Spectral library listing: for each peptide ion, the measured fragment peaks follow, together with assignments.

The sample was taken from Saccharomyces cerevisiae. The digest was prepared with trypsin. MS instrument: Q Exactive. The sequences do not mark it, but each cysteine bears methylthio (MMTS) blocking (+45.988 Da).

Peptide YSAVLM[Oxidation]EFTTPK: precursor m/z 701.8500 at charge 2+
    mz: 101.071 | height: 9
    mz: 102.055 | height: 8 | label: immonium E
    mz: 110.071 | height: 19
    mz: 120.081 | height: 100 | label: immonium F
    mz: 129.102 | height: 41 | label: y1-H2O
    mz: 130.065 | height: 4
    mz: 130.086 | height: 5 | label: y1-NH3
    mz: 136.075 | height: 93 | label: immonium Y
    mz: 143.118 | height: 19 | label: int. AV-CO
    mz: 147.113 | height: 14 | label: y1
    mz: 159.077 | height: 5 | label: int. SA
    mz: 169.134 | height: 5
    mz: 171.112 | height: 7 | label: int. AV
    mz: 175.118 | height: 27
    mz: 178.087 | height: 7
    mz: 187.143 | height: 74
    mz: 201.123 | height: 8
    mz: 213.157 | height: 5 | label: int. VL
    mz: 215.139 | height: 37
    mz: 217.080 | height: 5
    mz: 217.098 | height: 7
    mz: 223.107 | height: 33 | label: a2
    mz: 226.153 | height: 6 | label: y2-H2O
    mz: 233.091 | height: 52 | label: b2-H2O
    mz: 235.108 | height: 16
    mz: 242.186 | height: 5
    mz: 243.133 | height: 8
    mz: 244.165 | height: 41 | label: y2
    mz: 245.076 | height: 6
    mz: 251.102 | height: 22 | label: b2
    mz: 254.150 | height: 5
    mz: 258.144 | height: 9 | label: int. SAV
    mz: 263.102 | height: 24
    mz: 278.113 | height: 8
    mz: 288.204 | height: 6
    mz: 304.128 | height: 67 | label: b3-H2O
    mz: 322.138 | height: 27 | label: b3
    mz: 345.214 | height: 15 | label: y3
    mz: 374.114 | height: 7
    mz: 390.172 | height: 5
    mz: 393.212 | height: 15 | label: a4
    mz: 421.211 | height: 5 | label: b4
    mz: 432.257 | height: 7
    mz: 446.257 | height: 8 | label: y4
    mz: 593.329 | height: 5 | label: y5
    mz: 595.321 | height: 6
    mz: 678.321 | height: 6
    mz: 722.360 | height: 15 | label: y6
    mz: 724.358 | height: 7
    mz: 805.404 | height: 15 | label: y7-CH4SO
    mz: 869.405 | height: 31 | label: y7
    mz: 918.494 | height: 37 | label: y8-CH4SO
    mz: 919.472 | height: 8
    mz: 920.448 | height: 8
    mz: 969.428 | height: 6
    mz: 982.485 | height: 49 | label: y8
    mz: 1017.548 | height: 7
    mz: 1081.537 | height: 16
    mz: 1088.576 | height: 17
    mz: 1152.595 | height: 6 | label: y10
    mz: 1225.526 | height: 8
    mz: 1226.516 | height: 18
Confidence: 99%